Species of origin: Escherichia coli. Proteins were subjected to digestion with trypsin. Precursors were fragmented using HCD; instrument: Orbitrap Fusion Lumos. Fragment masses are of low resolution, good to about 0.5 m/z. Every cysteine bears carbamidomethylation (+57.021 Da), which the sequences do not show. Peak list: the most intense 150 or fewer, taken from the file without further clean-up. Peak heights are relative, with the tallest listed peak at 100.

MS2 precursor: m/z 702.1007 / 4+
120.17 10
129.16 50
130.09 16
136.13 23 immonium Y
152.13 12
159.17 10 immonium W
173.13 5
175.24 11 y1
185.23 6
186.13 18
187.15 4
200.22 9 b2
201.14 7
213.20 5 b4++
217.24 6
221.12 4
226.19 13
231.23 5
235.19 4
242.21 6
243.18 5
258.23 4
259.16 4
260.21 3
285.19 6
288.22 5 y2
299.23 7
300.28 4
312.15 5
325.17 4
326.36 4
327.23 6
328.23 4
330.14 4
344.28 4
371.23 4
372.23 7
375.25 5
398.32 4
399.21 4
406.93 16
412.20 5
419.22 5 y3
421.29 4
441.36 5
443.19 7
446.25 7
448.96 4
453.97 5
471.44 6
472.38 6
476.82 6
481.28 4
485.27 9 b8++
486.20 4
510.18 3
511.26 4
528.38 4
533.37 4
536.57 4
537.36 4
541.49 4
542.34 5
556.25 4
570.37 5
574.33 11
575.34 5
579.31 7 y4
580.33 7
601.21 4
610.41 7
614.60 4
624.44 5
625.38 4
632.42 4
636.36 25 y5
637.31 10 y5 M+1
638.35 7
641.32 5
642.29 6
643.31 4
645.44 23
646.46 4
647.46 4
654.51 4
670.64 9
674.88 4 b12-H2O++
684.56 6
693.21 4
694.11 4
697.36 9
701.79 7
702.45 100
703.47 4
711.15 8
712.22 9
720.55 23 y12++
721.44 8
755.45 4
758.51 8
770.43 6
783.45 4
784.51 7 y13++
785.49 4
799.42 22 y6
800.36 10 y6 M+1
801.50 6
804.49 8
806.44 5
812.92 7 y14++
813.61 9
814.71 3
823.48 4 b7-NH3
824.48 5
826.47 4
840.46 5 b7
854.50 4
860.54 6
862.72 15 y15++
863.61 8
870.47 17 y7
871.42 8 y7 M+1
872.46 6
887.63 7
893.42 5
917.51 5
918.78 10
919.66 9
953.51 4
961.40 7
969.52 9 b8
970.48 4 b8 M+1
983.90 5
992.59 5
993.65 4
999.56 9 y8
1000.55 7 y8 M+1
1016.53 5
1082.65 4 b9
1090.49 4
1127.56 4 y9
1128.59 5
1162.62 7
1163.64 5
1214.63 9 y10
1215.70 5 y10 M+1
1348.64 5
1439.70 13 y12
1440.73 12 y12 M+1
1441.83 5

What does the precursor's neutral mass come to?
A neutral mass of 2804.374 Da follows from (m/z − 1.00728) × 4.

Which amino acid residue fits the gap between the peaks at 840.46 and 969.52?
The difference is 129.06, which corresponds to glutamate (E), residue mass 129.04.

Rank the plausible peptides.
{"AKKPDNWEIVGKPQSQEAYGCMLR": "confident"}